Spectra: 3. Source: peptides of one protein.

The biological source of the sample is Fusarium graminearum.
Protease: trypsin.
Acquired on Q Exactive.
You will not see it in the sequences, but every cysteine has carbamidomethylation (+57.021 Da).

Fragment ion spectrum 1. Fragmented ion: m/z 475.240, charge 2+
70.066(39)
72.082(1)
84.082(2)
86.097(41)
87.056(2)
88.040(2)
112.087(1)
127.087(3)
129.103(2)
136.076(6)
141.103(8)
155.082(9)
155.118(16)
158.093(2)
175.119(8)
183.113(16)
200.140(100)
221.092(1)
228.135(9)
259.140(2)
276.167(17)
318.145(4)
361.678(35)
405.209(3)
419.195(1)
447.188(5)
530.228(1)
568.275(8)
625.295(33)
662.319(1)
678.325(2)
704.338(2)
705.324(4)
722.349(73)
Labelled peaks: 70.066 imm(P) | 86.097 imm(L/I) | 87.056 a1+ | 112.087 imm(R-NH3) | 127.087 int(PG-CO) | 136.076 imm(Y) | 155.082 int(PG) | 158.093 y1-NH3+ | 175.119 y1+ | 200.140 a2+ | 221.092 int(GY) | 228.135 b2+ | 259.140 y2-NH3+ | 276.167 y2+ | 318.145 int(PGY) | 361.678 y6++ | 405.209 y3+ | 447.188 int(PGYE) | 568.275 y4+ | 625.295 y5+ | 704.338 y6-H2O+ | 705.324 y6-NH3+ | 722.349 y6+
ID: NIPGYETR, probability 99%

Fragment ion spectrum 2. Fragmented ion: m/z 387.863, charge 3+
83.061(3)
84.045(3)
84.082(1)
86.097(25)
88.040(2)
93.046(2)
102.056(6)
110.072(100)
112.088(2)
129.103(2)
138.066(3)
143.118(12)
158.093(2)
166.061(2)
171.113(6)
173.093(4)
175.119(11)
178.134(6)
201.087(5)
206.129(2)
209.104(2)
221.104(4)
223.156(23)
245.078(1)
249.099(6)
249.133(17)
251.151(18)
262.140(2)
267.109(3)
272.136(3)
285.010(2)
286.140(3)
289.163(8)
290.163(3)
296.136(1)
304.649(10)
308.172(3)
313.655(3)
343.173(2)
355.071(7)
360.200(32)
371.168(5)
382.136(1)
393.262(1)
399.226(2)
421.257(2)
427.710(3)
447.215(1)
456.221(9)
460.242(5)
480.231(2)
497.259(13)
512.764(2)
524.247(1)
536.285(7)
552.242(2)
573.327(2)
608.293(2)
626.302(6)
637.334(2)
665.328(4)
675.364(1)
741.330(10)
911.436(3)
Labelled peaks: 84.045 imm(E-H2O) | 86.097 imm(L/I) | 88.040 imm(D) | 102.056 imm(E) | 110.072 imm(H) | 112.088 imm(R-NH3) | 143.118 int(LG-CO) | 158.093 y1-NH3+ | 171.113 int(LG) | 175.119 y1+ | 209.104 int(HA) | 223.156 a2+ | 245.078 int(DE) | 249.099 int(EH-H2O) | 249.133 y4++ | 251.151 b2+ | 267.109 int(EH) | 272.136 y2-NH3+ | 286.140 int(GLD) | 289.163 y2+ | 290.163 b3-H2O+ | 304.649 y5-H2O++ | 308.172 b3+ | 313.655 y5++ | 343.173 y3-NH3+ | 360.200 y3+ | 371.168 y6++ | 382.136 int(DEH) | 393.262 a4+ | 399.226 int(LGLD) | 421.257 b4+ | 427.710 y7++ | 447.215 y8-H2O++ | 456.221 y8++ | 480.231 y4-NH3+ | 497.259 y4+ | 512.764 y9++ | 536.285 b5+ | 608.293 y5-H2O+ | 626.302 y5+ | 637.334 a6+ | 665.328 b6+ | 741.330 y6+ | 911.436 y8+
ID: HLGLDEHANR, probability 99%

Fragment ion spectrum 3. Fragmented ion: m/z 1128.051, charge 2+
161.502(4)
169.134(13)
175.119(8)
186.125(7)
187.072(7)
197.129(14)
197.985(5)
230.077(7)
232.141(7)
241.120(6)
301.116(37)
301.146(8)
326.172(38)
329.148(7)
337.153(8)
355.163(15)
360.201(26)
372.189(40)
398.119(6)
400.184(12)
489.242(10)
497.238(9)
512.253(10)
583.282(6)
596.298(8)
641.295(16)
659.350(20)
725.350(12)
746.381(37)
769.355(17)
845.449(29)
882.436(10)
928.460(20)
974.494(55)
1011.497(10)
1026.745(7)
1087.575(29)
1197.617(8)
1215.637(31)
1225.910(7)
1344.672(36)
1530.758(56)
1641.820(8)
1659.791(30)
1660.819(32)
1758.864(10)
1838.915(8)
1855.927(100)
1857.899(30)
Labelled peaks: 169.134 int(VP-CO) | 175.119 y1+ | 187.072 b2+ | 197.129 int(VP) | 230.077 int(DN) | 232.141 y2+ | 301.116 b3+ | 326.172 int(PVE) | 329.148 int(DNV) | 360.201 y4+ | 372.189 a4+ | 400.184 b4+ | 489.242 y5+ | 497.238 b5+ | 512.253 int(PVEW) | 596.298 b6+ | 641.295 int(PVEWE) | 659.350 y7+ | 725.350 b7+ | 746.381 y8+ | 769.355 int(PVEWEQ) | 845.449 y9+ | 928.460 y17++ | 974.494 y10+ | 1087.575 y11+ | 1197.617 y12-H2O+ | 1215.637 y12+ | 1344.672 y13+ | 1530.758 y14+ | 1659.791 y15+ | 1758.864 y16+ | 1838.915 y17-NH3+ | 1855.927 y17+
ID: ADNVPVEWEQIEVSGLEGAGR, probability 99%

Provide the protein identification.
Isocitrate dehydrogenase [NAD] subunit 1, mitochondrial (FUG_LOCUS18700, A0A2H3GY98, Gibberella zeae).

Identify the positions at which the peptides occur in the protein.
ADNVPVEWEQIEVSGLEGAGR (68-88), NIPGYETR (142-149), HLGLDEHANR (330-339).

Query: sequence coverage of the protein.
They cover 10% of the protein, 39 of its 378 residues.